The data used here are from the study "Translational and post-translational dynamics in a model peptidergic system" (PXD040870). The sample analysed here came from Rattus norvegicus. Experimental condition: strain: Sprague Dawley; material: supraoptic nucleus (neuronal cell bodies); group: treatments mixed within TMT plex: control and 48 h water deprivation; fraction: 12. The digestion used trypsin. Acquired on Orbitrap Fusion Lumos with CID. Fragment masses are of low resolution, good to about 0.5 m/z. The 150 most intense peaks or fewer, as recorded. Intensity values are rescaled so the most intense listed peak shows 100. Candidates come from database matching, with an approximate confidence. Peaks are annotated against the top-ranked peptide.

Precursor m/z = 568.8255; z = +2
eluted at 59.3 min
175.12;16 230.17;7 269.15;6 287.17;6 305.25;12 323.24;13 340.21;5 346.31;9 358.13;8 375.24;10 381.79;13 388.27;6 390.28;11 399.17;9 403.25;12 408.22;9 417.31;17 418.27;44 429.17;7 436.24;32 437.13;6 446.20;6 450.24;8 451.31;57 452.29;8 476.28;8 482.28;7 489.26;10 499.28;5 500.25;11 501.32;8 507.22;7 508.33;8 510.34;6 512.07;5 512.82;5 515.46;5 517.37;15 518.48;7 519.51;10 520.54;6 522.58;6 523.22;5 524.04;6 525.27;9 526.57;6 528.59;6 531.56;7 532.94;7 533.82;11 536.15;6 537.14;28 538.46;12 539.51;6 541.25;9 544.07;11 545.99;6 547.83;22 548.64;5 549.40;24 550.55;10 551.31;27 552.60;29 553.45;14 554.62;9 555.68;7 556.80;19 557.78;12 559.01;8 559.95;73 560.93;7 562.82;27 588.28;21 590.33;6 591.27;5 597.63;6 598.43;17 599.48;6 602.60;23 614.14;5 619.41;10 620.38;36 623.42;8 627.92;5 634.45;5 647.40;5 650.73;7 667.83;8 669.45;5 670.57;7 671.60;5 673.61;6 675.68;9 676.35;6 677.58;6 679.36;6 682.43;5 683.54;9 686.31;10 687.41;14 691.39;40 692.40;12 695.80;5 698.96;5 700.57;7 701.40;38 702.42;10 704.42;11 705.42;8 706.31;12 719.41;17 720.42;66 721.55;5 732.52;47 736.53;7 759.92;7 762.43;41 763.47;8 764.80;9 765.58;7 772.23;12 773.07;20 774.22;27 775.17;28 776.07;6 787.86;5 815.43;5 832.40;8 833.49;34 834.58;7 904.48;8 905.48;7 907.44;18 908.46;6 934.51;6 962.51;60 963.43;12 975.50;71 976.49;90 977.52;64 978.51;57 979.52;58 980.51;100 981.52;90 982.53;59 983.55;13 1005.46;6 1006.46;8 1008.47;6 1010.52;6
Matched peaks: y1 = 175.12 | y2-17 = 287.17 | y3-17 = 358.13 | y3 = 375.24 | a1 = 408.22 | y4-17 = 429.17 | b1 = 436.24 | b1+i = 437.13 | y4 = 446.20 | y5-18 = 499.28 | y5-17 = 500.25 | y5 = 517.37 | b2 = 549.40 | b2+i = 550.55 | parent-18^2 = 559.95 | y6 = 588.28 | b3 = 620.38 | b4 = 691.39 | b4+i = 692.40 | y7 = 701.40 | y7+i = 702.42 | b5 = 762.43 | b5+i = 763.47 | b6-18 = 815.43 | b6 = 833.49 | b6+i = 834.58 | b7 = 962.51 | b7+i = 963.43
Ranking:
* (+304.21)-MLAAAAER	0.99
Matched intensity: 23%; Precursor neutral mass: 1135.636 Da